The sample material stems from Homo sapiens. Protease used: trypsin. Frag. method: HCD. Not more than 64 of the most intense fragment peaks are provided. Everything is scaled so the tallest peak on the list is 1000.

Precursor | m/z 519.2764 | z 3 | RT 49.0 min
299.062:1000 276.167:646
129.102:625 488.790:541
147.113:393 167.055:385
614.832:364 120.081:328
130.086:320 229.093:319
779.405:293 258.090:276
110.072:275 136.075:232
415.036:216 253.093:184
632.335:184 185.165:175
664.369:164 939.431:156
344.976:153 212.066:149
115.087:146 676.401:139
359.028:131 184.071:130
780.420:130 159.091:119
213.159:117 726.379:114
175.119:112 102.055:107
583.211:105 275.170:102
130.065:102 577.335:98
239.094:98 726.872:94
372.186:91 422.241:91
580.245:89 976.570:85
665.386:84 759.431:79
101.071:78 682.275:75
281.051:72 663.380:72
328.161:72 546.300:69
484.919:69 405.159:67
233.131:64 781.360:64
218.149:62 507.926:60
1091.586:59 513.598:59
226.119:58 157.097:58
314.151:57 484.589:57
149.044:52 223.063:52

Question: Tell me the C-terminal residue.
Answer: K, lysine.

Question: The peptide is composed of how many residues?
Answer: 13 amino acid residues.

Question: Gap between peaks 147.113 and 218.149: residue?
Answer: Gap: 71.036 | Match: alanine (A) | Residue mass: 71.037

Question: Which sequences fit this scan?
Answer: NNVHDWRLVFGAK [secure]

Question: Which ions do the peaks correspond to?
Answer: 147.113: y1 +K; 218.149: y2 +A; 275.170: y3 +G; 422.241: y4 +F; 976.570: y8; 488.790: y8²⁺; 546.300: y9²⁺ +D; 614.832: y10²⁺ +H; 664.369: y11²⁺ +V; 229.093: b2 +NN; 328.161: b3 +V; 580.245: b5 +HD; 129.102: y1-H2O; 130.086: y1-NH3; 212.066: b2-NH3; 513.598: precursor-NH3³⁺; 110.072: imm H; 120.081: imm F; 159.091: imm W

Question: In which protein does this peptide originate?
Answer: Acrosin (ACR, P10323), residues 94 to 106.